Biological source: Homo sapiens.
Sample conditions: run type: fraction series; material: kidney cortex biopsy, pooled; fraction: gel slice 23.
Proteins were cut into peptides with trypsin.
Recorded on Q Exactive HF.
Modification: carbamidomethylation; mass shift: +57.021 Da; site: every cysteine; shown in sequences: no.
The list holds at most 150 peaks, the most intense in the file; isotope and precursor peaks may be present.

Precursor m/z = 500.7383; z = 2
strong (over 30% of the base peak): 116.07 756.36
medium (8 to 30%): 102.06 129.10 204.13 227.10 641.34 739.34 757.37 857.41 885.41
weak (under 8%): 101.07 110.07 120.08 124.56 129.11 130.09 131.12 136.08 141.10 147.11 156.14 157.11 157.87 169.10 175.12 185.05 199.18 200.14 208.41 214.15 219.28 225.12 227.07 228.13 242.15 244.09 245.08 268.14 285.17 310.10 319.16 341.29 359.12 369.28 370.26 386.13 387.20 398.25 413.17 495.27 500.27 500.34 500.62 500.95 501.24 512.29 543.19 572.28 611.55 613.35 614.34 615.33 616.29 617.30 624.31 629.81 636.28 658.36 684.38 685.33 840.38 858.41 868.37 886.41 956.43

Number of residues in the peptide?
The peptide is 8 residues long.

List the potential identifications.
RQINEDEP
Match probability: 99%

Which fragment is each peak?
y1 at 116.07, b2 at 285.17, b3 at 398.25, b4 at 512.29, b5 at 641.34, b6 at 756.36, b7 at 885.41, y2-H2O at 227.10, b2-NH3 at 268.14, b4-NH3 at 495.27, b5-NH3 at 624.31, b6-NH3 at 739.34, b7-NH3 at 868.37, a1 at 129.11, a3 at 370.26, a5 at 613.35, a7 at 857.41, IN-CO internal at 200.14, ED-H2O internal at 227.07, IN internal at 228.13, QI internal at 242.15, NE internal at 244.09, ED internal at 245.08, NED internal at 359.12, immonium Q at 101.07, immonium E at 102.06, b6 isotope at 757.37, b7 isotope at 886.41

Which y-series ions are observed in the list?
y1.